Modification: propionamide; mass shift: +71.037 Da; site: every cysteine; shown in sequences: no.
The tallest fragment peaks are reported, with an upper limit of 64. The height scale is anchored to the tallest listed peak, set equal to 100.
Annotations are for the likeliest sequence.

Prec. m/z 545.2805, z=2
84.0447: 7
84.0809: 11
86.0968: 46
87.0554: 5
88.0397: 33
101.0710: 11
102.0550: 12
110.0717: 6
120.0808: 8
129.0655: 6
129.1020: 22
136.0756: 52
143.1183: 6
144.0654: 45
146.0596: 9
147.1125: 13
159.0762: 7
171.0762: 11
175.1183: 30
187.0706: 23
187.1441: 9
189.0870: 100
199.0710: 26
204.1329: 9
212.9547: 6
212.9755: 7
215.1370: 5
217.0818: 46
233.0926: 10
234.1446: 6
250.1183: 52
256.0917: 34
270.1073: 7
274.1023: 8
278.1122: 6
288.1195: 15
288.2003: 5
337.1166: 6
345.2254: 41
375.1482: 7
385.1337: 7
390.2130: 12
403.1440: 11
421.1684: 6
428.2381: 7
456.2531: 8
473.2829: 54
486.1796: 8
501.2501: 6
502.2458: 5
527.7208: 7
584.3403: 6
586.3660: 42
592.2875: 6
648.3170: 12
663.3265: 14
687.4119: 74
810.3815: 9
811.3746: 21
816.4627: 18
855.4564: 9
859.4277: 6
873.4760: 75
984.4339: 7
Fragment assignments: y1 +R 175.1183, y2 +L 288.2003, y3 +G 345.2254, y4 +Q 473.2829, y5 +I 586.3660, y6 +T 687.4119, y7 +E 816.4627, y8 +G 873.4760, b2 +DT 217.0818, b3 +G 274.1023, b4 +E 403.1440, y4-NH3 456.2531, y8-H2O 855.4564, y8-H2O^2+ 428.2381, b2-H2O 199.0710, b3-H2O 256.0917, b4-H2O 385.1337, b5-H2O 486.1796, a1 88.0397, a2 189.0870, a4 375.1482, internal TG 159.0762, internal GE 187.0706, internal TI-CO 187.1441, internal TI 215.1370, internal TGE-H2O 270.1073, internal TGE 288.1195, imm(E-H2O) 84.0447, imm(L/I) 86.0968, imm(Q) 101.0710, imm(E) 102.0550
Putative peptide: DTGETIQGLR - very strong
Chemical formula: C44H76N14O18 | Calculated monoisotopic mass: 1088.5462 Da | From protein: Translation initiation factor eIF2B subunit alpha (EIF2B1, Q0IIF2) | Protein positions: 37-46 | Organism: Bos taurus | Neutral mass: 1088.546 Da | Order taken from the database: D1-T2
Probably mixed in: KADIGVAM(+15.99)GIAGSDVSK (3+, m/z 545.62): y1 147.1125, y2 234.1446, b6 584.3403, y6 592.2875, y7 663.3265, b9 859.4277

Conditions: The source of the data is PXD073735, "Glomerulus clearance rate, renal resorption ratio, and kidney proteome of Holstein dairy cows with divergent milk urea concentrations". The sample was taken from Bos taurus. Sample details: strain: German Holstein; material: kidney cortex and medulla; medium: total mixed ration, 15% crude protein. Digestion was done with trypsin. The instrument in this experiment was Q Exactive HF.